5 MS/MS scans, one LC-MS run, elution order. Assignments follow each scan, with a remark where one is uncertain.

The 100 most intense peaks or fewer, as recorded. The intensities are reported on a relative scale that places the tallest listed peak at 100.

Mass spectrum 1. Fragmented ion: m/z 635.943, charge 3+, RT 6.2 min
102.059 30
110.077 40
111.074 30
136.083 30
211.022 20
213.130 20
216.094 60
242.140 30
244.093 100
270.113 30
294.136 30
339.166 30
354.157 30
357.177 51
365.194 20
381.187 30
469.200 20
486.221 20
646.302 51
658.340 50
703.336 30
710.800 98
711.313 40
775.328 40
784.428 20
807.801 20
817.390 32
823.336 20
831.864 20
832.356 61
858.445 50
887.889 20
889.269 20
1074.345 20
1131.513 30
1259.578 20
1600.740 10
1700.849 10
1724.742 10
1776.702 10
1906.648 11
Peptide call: DQLEPGC[Glutathione]SILM[Oxidation]HNK (prob. 40%)
Marked peaks:
216.094  a2
244.093  b2
339.166  b3-H2O
357.177  b3
381.187  y3-NH3
469.200  b4-NH3
486.221  b4
658.340  y5
710.800  y10^2
775.328  y11^2
823.336  b12^2
831.864  y12^2
858.445  y7

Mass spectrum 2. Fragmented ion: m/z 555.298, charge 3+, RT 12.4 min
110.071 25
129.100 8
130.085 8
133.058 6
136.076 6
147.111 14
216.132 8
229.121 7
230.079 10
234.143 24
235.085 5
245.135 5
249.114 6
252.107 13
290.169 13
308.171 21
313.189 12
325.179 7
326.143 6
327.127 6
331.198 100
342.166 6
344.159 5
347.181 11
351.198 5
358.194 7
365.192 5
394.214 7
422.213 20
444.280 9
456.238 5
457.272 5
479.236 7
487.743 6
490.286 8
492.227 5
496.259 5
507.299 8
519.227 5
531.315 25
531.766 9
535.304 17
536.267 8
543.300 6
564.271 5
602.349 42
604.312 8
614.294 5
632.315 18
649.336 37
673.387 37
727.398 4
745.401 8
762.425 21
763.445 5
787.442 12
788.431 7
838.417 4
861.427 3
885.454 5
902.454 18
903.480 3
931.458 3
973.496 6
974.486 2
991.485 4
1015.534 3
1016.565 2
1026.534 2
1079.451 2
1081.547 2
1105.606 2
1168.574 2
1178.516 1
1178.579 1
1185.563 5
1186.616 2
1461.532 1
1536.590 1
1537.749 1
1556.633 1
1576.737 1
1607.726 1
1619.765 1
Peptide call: GIHNLNLN[Deamidated]NAASIPSK (prob. 75%); else GIHNLNLNN[Deamidated]AASIPSK (prob. 25%)
The site of the modification is ambiguous.
Marked peaks, taking the likeliest candidate:
110.071  immonium H
130.085  y1-NH3
147.111  y1
216.132  y2-H2O
234.143  y2
252.107  int. HN
308.171  b3
313.189  y3-H2O
325.179  b6^2
331.198  y3
365.192  int. IHN
394.214  y8^2
422.213  b4
444.280  y4
479.236  int. HNLN
487.743  b9-NH3^2
496.259  b9^2
507.299  a5
531.315  y5
531.766  b10^2
535.304  b5
602.349  y6
632.315  b6-NH3
649.336  b6
673.387  y7
745.401  b7-NH3
762.425  b7
787.442  y8
902.454  y9
973.496  b9-H2O
974.486  b9-NH3
991.485  b9
1015.534  y10

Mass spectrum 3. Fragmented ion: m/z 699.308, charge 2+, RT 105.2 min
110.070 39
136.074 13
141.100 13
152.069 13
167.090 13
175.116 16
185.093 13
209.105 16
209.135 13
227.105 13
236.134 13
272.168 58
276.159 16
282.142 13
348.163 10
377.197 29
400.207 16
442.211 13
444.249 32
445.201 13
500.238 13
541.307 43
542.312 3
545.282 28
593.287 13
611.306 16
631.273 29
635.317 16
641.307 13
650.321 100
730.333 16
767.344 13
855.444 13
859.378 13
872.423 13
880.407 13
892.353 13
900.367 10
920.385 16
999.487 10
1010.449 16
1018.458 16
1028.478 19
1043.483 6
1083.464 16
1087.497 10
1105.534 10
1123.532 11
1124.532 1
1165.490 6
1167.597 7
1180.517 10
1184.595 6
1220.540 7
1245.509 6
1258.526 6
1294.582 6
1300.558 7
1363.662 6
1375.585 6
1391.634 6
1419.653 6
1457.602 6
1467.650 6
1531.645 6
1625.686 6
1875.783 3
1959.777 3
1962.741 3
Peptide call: PPSYADVAASS[Phospho]PR (prob. 90%); else PPSYADVAAS[Phospho]SPR (prob. 10%)
The site of the modification is ambiguous.
Share of listed intensity explained: 33%; Order taken from the database: P2-S3, A5-D6, S10-S11
Marked peaks, taking the likeliest candidate:
136.074  immonium Y
175.116  y1
272.168  y2
282.142  b3
445.201  b4
631.273  b6
650.321  precursor-H3PO4^2
730.333  b7
767.344  y7
855.444  y9-H3PO4
872.423  b9
1028.478  b11-H3PO4
1105.534  y11-H3PO4
1300.558  y12

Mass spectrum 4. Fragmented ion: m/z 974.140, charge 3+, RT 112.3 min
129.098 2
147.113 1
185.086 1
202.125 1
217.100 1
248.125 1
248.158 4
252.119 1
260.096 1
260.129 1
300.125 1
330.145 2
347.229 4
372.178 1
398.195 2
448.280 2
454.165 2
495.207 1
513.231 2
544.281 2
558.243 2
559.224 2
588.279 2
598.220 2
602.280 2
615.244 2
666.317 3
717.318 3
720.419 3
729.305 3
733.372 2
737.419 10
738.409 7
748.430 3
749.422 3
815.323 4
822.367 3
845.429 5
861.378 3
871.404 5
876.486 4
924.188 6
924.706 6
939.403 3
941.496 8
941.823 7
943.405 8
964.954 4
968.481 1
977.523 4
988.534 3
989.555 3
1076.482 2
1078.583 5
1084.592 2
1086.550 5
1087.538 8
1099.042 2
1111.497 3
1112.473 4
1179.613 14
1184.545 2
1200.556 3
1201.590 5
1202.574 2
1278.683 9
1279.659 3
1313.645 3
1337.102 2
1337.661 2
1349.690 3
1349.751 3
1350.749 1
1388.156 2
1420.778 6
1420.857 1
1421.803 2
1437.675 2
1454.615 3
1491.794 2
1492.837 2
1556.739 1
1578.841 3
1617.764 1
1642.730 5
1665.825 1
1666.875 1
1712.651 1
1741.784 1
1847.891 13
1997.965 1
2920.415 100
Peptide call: RNTS[Phospho]FEKPSQSSAAAVTTTQSNVTVTK (prob. 70%); else RNT[Phospho]SFEKPSQSSAAAVTTTQSNVTVTK (prob. 30%)
The site of the modification is ambiguous.
Marked peaks, taking the likeliest candidate:
147.113  y1
248.158  y2
330.145  int. QSN
347.229  y3
448.280  y4
588.279  b5-H3PO4
666.317  b12-H3PO4^2
717.318  b6-H3PO4
748.430  y7
815.323  b6
845.429  b7-H3PO4
871.404  b16^2
876.486  y8
941.496  precursor-H3PO4^3
941.823  precursor-H3PO4^3 iso1
943.405  b7
968.481  precursor-NH3^3
977.523  y9
1078.583  y10
1179.613  y11
1278.683  y12
1349.751  y13
1350.749  y13 iso1
1420.778  y14
1491.794  y15
1578.841  y16
1642.730  b15
1741.784  b16
2920.415  precursor

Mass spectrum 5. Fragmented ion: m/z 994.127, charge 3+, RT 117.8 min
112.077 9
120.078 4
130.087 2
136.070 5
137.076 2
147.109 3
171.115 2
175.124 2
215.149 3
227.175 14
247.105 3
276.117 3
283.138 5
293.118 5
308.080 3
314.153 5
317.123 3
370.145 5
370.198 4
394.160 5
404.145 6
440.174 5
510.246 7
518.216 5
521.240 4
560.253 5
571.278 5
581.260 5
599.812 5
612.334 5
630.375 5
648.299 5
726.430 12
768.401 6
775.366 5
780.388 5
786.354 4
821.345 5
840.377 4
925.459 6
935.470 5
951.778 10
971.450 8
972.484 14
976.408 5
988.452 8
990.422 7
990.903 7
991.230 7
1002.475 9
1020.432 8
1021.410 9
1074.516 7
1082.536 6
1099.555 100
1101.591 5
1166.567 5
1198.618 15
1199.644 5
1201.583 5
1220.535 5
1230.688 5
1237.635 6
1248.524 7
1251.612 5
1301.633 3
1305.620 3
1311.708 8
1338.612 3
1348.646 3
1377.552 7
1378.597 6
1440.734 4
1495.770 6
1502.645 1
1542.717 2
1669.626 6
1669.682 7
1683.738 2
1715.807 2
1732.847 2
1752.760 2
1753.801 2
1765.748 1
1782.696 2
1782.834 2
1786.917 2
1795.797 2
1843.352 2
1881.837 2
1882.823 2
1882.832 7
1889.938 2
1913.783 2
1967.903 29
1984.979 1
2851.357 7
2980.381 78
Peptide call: C[Glutathione]VAALEEAGVEYELVPINFGTGEHK (prob. 20%); else C[Glutathione]VAALEEAGVEYEIVPINFGTGEHK (prob. 20%)
Mass alone cannot separate the I and L versions.
Marked peaks, taking the likeliest candidate:
120.078  immonium F
130.087  y1-NH3
571.278  y5
599.812  y11^2
775.366  y7
988.452  precursor-NH3^3
1021.410  b7
1082.536  y10-NH3
1099.555  y10
1198.618  y11
1201.583  y22^2
1248.524  b10
1311.708  y12
1377.552  b11
1440.734  y13
1669.682  b13
1715.807  y15-NH3
1732.847  y15
1881.837  b15

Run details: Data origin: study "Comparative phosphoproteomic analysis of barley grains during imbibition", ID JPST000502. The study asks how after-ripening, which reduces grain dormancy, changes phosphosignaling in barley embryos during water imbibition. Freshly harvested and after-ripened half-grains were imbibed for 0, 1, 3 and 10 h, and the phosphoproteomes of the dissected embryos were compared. Sample conditions: organism: Hordeum vulgare; strain: Golden Promise; material: embryo; extract: phosphopeptide enrichment (HAMMOC, titania). The proteins were cleaved with trypsin. Data were collected on TripleTOF 5600.